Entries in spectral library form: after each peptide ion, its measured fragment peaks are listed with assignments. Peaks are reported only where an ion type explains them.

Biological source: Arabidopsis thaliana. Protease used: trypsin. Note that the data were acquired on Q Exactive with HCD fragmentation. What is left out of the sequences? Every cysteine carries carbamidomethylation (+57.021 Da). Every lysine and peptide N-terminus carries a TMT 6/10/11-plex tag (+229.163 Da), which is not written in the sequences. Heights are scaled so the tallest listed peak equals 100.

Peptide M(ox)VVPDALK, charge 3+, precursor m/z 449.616
  230.174 = 52 [intact tag]
  258.164 = 26 [y5³⁺]
  376.281 = 100 [y1]
  377.212 = 52 [b1]
  412.282 = 23 [b2-CH4SO]
  476.283 = 58 [b2]
  489.366 = 28 [y2]
  511.353 = 19 [b3-CH4SO]
  560.406 = 31 [y3]
  575.350 = 17 [b3]
  675.432 = 17 [y4]
  772.488 = 17 [y5]
Estimated confidence: confident, 99%

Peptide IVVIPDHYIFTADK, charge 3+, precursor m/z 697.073
  110.071 = 100 [Imm-H]
  120.080 = 14 [Imm-F]
  136.075 = 17 [Imm-Y]
  213.086 = 7 [int. PD]
  230.169 = 41 [intact tag]
  315.258 = 5 [a1]
  343.252 = 13 [b1]
  350.143 = 9 [int. PDH]
  376.274 = 30 [y1]
  442.321 = 13 [b2]
  491.300 = 8 [y2]
  502.308 = 27 [b7²⁺]
  541.389 = 33 [b3]
  562.338 = 12 [y3]
  583.841 = 5 [b8²⁺]
  584.336 = 4 [b8²⁺ iso1]
  654.473 = 42 [b4]
  663.385 = 17 [y4]
  810.452 = 27 [y5]
  866.551 = 47 [b6]
  923.538 = 13 [y6]
  1086.599 = 5 [y7]
Estimated confidence: confident, 99%

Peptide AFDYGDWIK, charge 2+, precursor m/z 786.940
  120.082 = 15 [Imm-F]
  136.076 = 12 [Imm-Y]
  159.093 = 13 [Imm-W]
  230.171 = 100 [intact tag]
  273.215 = 12 [a1]
  301.210 = 14 [b1]
  376.279 = 45 [y1]
  448.277 = 8 [b2]
  489.360 = 10 [y2]
  563.308 = 19 [b3]
  675.442 = 16 [y3]
  898.414 = 10 [b6]
Estimated confidence: confident, 99%